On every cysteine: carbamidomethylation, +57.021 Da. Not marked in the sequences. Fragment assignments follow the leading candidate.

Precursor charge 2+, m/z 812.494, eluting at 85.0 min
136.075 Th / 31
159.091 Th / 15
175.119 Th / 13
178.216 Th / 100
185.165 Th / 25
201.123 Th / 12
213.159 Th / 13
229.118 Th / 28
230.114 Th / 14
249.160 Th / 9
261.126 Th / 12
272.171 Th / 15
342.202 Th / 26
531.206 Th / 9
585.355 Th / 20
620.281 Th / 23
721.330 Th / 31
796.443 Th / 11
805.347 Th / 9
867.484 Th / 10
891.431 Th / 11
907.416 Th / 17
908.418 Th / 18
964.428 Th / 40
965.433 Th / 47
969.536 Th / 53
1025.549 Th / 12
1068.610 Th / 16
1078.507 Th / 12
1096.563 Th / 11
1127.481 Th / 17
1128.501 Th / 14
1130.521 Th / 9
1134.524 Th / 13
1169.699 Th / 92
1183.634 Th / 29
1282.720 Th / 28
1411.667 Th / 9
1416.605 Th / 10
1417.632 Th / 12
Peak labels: 175.119: y1+, 201.123: a2+, 229.118: b2+, 342.202: b3+, 585.355: y9++, 1169.699: y9+
Possible identities:
1. DLILPTIQK[+114.0429]SLLR 90%
Modified residues: a diglycine remnant of ubiquitin on K9
Elemental formula: C73H130N20O21
Calculated monoisotopic mass: 1622.9719 Da
Matched intensity: 21%
Backbone bonds with an ion: 4 of 12
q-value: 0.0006
Protein match: Stalled ribosome sensor GCN1 (GCN1, Q92616)
Position in protein: 260-272
Organism: Homo sapiens
Measured neutral mass: 1622.973 Da
Order not fixed by the main ion series: D1-L2, P5-L12
Apparently also in the isolation window: TGAIVDVPVGEELLGR (2+), giving 230.114: b3+, 969.536: y9+, 1068.610: y10+, 1183.634: y11+

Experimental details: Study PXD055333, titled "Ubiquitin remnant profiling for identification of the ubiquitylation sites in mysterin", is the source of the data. The sample was prepared from Homo sapiens. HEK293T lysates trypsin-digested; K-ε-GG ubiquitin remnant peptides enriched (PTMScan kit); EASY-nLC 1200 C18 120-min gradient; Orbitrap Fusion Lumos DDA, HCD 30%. Sample conditions: strain: HEK293T; material: cells; genotype: mysterin RING finger and ATPase mutant (H4014N/K2426A/K2775A) overexpression; extract: K-ε-GG ubiquitin remnant peptide enrichment. Protein digestion was performed with trypsin. Data were collected with HCD fragmentation on Orbitrap Fusion Lumos.